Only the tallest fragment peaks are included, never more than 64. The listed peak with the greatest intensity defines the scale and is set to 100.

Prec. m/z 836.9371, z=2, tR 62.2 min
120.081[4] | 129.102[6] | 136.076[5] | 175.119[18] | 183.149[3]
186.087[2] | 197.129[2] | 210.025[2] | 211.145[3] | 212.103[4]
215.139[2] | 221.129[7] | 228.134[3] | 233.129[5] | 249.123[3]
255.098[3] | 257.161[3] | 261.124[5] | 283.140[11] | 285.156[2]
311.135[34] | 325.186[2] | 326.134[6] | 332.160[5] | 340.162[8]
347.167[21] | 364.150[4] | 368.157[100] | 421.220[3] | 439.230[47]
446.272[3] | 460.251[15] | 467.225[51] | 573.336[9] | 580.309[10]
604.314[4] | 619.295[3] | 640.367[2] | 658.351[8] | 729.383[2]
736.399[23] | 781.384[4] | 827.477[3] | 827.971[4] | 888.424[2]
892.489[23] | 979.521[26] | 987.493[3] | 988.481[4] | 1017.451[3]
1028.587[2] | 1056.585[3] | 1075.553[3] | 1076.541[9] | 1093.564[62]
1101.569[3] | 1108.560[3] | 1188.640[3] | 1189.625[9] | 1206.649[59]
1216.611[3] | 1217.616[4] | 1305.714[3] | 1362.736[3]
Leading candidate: [-17.0265]-QAGAGVINSGVYLLGDR
Match probability: 0.99
Mods: cyclisation to pyroglutamate on the N-terminus | Theoretical neutral mass: 1671.8580 Da | Error: +1.0 ppm | Bonds covered: 11 of 16 | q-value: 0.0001 | From protein: Slr0007 protein (slr0007, Q55668) | Location: 170-186 | Taxon: Synechocystis sp. | Measured neutral mass: 1671.860 Da
Fragment annotation: Imm-Y at 136.076, y1 at 175.119, int. GAG at 186.087, a3 at 212.103, int. IN at 228.134, a4 at 283.140, int. GAGV at 285.156, b4 at 311.135, a5 at 340.162, y3 at 347.167, b5 at 368.157, a6 at 439.230, y4 at 460.251, b6 at 467.225, y5 at 573.336, b7 at 580.309, y6 at 736.399, b9 at 781.384, y8 at 892.489, y9 at 979.521, y10-H2O at 1075.553, y10-NH3 at 1076.541, y10 at 1093.564, y11-H2O at 1188.640, y11-NH3 at 1189.625, y11 at 1206.649, y12 at 1305.714, y13 at 1362.736

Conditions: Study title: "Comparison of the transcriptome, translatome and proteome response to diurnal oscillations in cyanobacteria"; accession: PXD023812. The sample originates from Synechocystis sp. PCC 6803 substr. GT-I. The sample: strain: PCC 6803 substrain GT-I; material: cells; medium: BG-11; setting: turbidostat photobioreactor, artificial day-night light regime, 7% CO2. The protease used was trypsin. Fragmentation: HCD; instrument: Q Exactive HF.